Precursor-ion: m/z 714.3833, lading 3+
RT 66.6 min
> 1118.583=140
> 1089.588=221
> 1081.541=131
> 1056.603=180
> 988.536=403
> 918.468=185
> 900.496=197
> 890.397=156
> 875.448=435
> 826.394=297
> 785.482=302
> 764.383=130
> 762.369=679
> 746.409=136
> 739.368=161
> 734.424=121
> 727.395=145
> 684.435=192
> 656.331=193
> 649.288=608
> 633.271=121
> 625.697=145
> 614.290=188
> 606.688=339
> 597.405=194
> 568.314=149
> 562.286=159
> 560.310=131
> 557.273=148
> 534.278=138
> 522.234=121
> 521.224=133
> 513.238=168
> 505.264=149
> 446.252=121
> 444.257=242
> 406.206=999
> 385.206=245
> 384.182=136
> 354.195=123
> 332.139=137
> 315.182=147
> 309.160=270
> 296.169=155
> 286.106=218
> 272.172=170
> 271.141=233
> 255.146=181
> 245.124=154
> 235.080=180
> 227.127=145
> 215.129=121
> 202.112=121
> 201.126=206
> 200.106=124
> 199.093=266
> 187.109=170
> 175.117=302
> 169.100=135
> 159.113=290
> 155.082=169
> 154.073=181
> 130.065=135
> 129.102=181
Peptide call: QAAMKPAGPTVTLLLQDGSSR - confident, 99%
Formula: C91H157N27O30S | Mass error: -1.4 ppm | Bond coverage: 10 of 20 | Precursor neutral mass: 2140.128 Da
Fragment annotation: y1 at 175.117; b2 at 200.106; y2-NH3 at 245.124; b3 at 271.141; y4 at 406.206; y5 at 521.224; y6 at 649.288; y7 at 762.369; y8 at 875.448; y9 at 988.536; y10 at 1089.588
Apparently also in the isolation window: SM(+15.99)VTSRPDVVGVDTSVILPR, charge 3, m/z 715.38; its peaks: y2 at 272.172; y5 at 597.405; y6 at 684.435; y7 at 785.482; b8 at 890.397; y10 at 1056.603

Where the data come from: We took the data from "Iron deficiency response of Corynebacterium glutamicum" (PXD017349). The sample was sourced from Corynebacterium glutamicum ATCC 13032. Sample conditions: strain: ATCC 13032; genotype: wild type; material: cells; medium: glucose minimal medium; time: late exponential phase; treatment: regular iron; dose: 36 µM iron. Proteolysis: trypsin. MS/MS acquired on TripleTOF 6600.